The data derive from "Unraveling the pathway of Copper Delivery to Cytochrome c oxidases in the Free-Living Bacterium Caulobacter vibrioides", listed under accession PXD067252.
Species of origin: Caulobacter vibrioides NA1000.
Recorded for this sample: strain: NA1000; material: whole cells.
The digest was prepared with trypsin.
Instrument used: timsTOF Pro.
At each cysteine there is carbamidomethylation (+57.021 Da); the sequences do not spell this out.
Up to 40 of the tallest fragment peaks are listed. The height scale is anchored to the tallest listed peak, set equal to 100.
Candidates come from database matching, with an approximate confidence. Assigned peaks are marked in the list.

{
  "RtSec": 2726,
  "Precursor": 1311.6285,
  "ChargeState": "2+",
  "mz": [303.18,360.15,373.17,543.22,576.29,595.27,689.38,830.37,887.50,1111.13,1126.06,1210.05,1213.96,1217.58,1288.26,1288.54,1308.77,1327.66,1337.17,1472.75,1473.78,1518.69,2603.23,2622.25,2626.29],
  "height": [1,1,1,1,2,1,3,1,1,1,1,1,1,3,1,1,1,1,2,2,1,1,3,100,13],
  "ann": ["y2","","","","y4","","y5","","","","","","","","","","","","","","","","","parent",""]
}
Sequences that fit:
1) QDEVSVADSLCASGSVSQILCLQR (possible)
Observed mass: 2621.242 Da